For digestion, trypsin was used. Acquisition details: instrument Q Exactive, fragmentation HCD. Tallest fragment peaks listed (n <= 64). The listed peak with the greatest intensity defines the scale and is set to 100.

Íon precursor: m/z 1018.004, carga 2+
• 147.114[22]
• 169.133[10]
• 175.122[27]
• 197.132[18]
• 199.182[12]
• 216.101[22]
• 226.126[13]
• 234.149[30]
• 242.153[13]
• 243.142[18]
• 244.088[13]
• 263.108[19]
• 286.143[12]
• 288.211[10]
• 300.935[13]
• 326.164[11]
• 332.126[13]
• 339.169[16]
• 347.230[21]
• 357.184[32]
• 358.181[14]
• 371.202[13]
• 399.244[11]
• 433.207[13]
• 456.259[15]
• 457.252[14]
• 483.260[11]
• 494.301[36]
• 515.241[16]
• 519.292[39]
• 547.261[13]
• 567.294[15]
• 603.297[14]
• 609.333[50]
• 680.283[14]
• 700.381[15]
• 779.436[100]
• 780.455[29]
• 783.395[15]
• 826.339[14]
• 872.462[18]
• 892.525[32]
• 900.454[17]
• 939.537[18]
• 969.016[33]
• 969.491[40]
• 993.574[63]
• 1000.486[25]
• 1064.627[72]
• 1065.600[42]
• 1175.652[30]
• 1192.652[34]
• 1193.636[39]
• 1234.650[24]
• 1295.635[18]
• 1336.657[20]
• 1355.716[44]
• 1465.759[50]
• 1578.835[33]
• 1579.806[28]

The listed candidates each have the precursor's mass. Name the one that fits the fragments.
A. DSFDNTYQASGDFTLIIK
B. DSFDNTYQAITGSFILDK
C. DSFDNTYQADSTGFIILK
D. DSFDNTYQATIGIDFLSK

D, DSFDNTYQATIGIDFLSK.

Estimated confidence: secure
Interpreted peaks: 147.114: y1, 234.149: y2, 286.143: internal-GID, 332.126: b3-H2O, 347.230: y3, 494.301: y4, 609.333: y5, 779.436: y7, 892.525: y8, 993.574: y9, 1064.627: y10, 1175.652: y11-NH3, 1192.652: y11, 1355.716: y12